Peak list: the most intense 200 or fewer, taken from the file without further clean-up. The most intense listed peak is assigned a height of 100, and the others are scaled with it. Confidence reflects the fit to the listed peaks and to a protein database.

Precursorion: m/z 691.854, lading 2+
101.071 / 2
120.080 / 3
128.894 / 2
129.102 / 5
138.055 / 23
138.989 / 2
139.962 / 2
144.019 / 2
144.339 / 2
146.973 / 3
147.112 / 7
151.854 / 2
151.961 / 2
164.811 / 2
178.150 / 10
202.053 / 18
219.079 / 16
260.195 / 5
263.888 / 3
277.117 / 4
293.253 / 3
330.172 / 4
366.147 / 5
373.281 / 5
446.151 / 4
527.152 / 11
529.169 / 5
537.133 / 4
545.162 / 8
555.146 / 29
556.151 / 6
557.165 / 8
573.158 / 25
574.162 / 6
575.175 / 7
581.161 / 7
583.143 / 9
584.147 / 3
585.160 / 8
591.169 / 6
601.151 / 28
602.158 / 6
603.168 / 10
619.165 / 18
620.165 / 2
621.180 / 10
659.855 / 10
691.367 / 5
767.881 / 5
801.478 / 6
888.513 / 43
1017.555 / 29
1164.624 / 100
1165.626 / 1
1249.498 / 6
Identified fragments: imm(Q) (101.071), imm(F) (120.080), y1-H2O (129.102), y1 (147.112), b2 (219.079), y2 (260.195), FE internal (277.117), b3 (366.147), y3 (373.281), precursor-CH4SO²⁺ (659.855), y7 (801.478), y8 (888.513), y9 (1017.555), y10 (1164.624), y10 13C (1165.626)
Candidate sequences:
* AM[+15.9949]FESSQNVLLK	0.99
PTMs: oxidation on M2; Matched intensity: 43%; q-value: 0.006; Taxon: Homo sapiens; Neutral mass: 1381.693 Da; Order not fixed by the main ion series: A1-M2, S6-V9

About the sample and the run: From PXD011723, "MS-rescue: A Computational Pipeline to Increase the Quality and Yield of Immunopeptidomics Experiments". Material from Homo sapiens was analysed. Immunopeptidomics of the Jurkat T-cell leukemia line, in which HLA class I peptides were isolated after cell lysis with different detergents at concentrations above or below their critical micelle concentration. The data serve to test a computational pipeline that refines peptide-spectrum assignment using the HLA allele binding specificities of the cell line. The workflow contained no protease digestion step. Analysis was carried out on Orbitrap Fusion Lumos.